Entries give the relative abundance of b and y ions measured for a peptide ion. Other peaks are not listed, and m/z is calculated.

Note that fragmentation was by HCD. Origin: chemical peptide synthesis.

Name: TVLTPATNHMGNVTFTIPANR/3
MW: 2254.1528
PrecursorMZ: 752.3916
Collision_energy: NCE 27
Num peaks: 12
201.123 585 b2
314.207 236 b3
415.255 144 b4
457.252 334 y4
570.336 93 y5
671.383 124 y6
786.391 86 y14++
818.452 144 y7
920.960 999 y17++
971.484 347 y18++
1028.026 308 y19++
1189.632 107 y11

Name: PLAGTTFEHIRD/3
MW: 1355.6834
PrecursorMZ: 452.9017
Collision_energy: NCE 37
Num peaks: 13
134.045 625 y1
211.144 436 b2
290.146 466 y2
403.230 464 y3
408.704 245 y6++
540.289 993 y4
541.298 319 b6
669.331 999 y5
816.400 896 y6
817.409 341 b8
917.448 768 y7
1018.495 291 y8
1075.517 351 y9

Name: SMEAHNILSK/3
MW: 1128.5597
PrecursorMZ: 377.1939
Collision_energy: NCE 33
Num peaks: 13
147.113 774 y1
219.080 188 b2
234.145 999 y2
347.229 395 y3
356.211 595 y6++
391.730 263 y7++
456.251 115 y8++
460.313 145 y4
521.771 34 y9++
574.356 405 y5
711.415 148 y6
782.452 91 y7
911.495 52 y8

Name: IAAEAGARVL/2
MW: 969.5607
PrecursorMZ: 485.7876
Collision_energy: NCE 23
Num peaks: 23
132.102 28 y1
185.128 816 b2
231.170 45 y2
256.166 273 b3
293.687 8 y6++
358.208 35 y7++
370.706 97 b8++
385.208 222 b4
387.271 54 y3
393.727 186 y8++
420.240 129 b9++
429.246 60 y9++
456.245 128 b5
458.309 77 y4
513.267 17 b6
515.330 668 y5
584.304 15 b7
586.367 739 y6
715.410 382 y7
740.405 55 b8
786.447 999 y8
839.473 36 b9
857.484 335 y9

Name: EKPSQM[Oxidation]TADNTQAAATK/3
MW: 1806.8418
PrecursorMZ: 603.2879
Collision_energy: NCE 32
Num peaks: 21
147.113 306 y1
248.160 448 y2
258.145 101 b2
319.198 518 y3
345.693 105 y7++
390.235 543 y4
461.272 999 y5
570.288 117 b5
589.330 616 y6
690.378 491 y7
717.324 110 b6
775.859 231 y15++
804.421 497 y8
818.371 109 b7
839.907 74 y16++
889.408 94 b8
919.448 894 y9
990.485 272 y10
1004.435 170 b9
1091.533 142 y11
1118.478 73 b10

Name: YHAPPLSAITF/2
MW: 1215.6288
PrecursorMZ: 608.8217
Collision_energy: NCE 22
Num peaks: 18
166.086 184 y1
267.134 999 y2
301.130 71 b2
372.167 64 b3
380.218 52 y3
383.698 24 b7++
419.216 319 b8++
451.255 10 y4
475.758 399 b9++
526.282 941 b10++
538.287 20 y5
679.356 75 b6
766.388 85 b7
837.425 683 b8
845.477 21 y8
916.514 12 y9
950.509 983 b9
1051.557 100 b10